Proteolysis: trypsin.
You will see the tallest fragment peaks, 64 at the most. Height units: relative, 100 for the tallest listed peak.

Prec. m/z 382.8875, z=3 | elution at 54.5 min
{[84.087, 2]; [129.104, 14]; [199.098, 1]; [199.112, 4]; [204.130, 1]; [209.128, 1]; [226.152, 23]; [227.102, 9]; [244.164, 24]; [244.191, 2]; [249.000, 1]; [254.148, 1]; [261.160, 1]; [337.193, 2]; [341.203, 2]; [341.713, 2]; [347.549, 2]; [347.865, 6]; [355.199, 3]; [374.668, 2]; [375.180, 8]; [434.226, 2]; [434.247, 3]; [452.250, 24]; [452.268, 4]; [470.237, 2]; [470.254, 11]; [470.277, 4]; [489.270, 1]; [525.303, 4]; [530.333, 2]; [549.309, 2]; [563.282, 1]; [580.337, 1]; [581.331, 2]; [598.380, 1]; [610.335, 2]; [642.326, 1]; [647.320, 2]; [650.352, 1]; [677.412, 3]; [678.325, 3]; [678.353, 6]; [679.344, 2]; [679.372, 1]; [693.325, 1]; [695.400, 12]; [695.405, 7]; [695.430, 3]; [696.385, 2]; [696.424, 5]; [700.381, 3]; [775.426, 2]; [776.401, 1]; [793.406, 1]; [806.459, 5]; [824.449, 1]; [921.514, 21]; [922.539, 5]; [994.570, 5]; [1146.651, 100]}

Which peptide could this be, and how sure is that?
PKPEPKPEPK, high, 99%

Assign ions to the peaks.
244.164: y2+, 470.254: y4+, 695.405: y6+, 824.449: y7+, 921.514: y8+, 525.303: y9++, 226.152: b2+, 452.250: b4+, 549.309: b5+, 129.104: y1-H2O+, 355.199: y3-H2O+, 580.337: y5-H2O+, 581.331: y5-NH3+, 209.128: b2-NH3+, 434.247: b4-H2O+, 1146.651: parent+